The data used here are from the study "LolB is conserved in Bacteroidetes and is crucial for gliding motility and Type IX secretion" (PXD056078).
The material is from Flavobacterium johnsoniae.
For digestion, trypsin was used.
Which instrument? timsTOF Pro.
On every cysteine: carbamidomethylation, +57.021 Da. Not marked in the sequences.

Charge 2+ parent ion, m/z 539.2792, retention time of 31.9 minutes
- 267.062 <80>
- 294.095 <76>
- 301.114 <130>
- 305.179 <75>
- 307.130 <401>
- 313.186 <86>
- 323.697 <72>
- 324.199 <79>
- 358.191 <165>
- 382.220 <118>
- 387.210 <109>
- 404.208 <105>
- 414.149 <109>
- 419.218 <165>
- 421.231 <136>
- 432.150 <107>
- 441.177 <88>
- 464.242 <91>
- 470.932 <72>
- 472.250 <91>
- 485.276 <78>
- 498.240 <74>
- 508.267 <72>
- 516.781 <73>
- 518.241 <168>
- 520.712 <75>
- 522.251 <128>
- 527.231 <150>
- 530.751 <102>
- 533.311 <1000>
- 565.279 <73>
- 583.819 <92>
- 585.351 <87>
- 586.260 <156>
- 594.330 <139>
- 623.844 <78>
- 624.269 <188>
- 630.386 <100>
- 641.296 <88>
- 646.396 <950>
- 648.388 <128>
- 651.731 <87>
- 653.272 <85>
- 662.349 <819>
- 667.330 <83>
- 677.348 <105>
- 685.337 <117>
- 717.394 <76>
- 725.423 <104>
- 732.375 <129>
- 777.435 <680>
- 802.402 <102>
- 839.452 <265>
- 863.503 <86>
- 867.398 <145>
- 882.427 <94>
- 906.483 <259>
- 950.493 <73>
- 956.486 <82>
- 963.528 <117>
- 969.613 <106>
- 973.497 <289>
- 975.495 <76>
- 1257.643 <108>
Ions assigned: 533.31 = y4 | 646.40 = y5 +I | 323.70 = y5++ | 777.44 = y6 +M | 906.48 = y7 +E | 301.11 = b3 +NGE | 432.15 = b4 +M | 414.15 = b4-H2O | 527.23 = b5-H2O | 641.30 = b6-NH3
Top hit: NGEMILICK, probable, 95%
PTMs: only the fixed ones
Theoretical neutral mass: 1076.5358 Da
Precursor mass error: +7.4 ppm
Cleavages seen: 4 of 8
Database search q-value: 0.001